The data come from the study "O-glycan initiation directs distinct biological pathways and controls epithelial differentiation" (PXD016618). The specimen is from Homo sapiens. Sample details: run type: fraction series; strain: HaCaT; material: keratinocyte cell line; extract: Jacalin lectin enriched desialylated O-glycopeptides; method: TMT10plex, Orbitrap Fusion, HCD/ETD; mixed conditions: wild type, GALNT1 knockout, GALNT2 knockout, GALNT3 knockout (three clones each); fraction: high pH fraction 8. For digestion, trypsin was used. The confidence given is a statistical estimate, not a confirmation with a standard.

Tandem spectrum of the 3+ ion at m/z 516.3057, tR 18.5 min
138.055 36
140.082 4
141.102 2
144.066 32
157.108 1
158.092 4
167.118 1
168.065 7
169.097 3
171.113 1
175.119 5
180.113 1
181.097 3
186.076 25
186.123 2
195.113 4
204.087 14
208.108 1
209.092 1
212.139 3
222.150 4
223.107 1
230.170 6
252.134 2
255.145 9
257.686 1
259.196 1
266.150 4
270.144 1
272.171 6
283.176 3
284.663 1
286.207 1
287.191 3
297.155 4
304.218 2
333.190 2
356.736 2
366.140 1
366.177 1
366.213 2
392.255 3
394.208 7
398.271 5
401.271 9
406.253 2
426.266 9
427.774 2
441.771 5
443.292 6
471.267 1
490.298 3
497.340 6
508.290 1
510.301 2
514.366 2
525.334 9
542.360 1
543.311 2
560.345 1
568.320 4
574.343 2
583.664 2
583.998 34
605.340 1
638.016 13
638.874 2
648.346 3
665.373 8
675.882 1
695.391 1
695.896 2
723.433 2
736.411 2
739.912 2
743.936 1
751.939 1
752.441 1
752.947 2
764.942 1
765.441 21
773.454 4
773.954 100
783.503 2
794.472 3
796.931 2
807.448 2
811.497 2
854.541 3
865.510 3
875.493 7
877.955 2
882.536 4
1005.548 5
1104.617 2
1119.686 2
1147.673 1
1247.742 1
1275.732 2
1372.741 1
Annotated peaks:
- 175.12: y(1) +R
- 272.17: y(2) +P
- 471.27: y(4) +AQ
- 568.32: y(5) +P
- 284.66: y(5)^2
- 665.37: y(6) +P
- 333.19: y(6)^2
- 736.41: y(7) +A
- 807.45: y(8) +A
- 1005.55: y(10) +PT
- 1104.62: y(11) +V
- 287.19: b(1) +(+229.16)-G
- 443.29: b(2) +R
- 222.15: b(2)^2
- 542.36: b(3) +V
- 811.50: b(6) +PTA
- 406.25: b(6)^2
- 882.54: b(7) +A
- 441.77: b(7)^2
- 490.30: b(8)^2 +P
- 1147.67: b(10) +PA
- 574.34: b(10)^2
- 1275.73: b(11) +Q
- 157.11: y(1)-H2O
- 158.09: y(1)-NH3
- 255.15: y(2)-NH3
- 648.35: y(6)-NH3
- 426.27: b(2)-NH3
- 525.33: b(3)-NH3
- 723.43: b(5)-NH3
- 794.47: b(6)-NH3
- 865.51: b(7)-NH3
- 259.20: a(1)
- 514.37: a(3)
- 783.50: a(6)
- 854.54: a(7)
- 1119.69: a(10)
- 1247.74: a(11)
- 510.30: prec-H2O^3
- 773.95: prec^2
- 252.13: int(PTA-H2O)
- 266.15: int(APP)
- 270.14: int(PTA)
- 297.16: int(PAQ)
- 394.21: int(PPAQ)
- 230.17: intact tag
First choice: (+229.16)-GRVPTAAPPAQPR [99%]
Elemental formula: C65[13C]4H116N21[15N]O18
Monoisotopic mass: 1545.8942 Da
Precursor mass error: +0.7 ppm
Cleavages seen: 11 of 12
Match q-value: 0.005
Species: Homo sapiens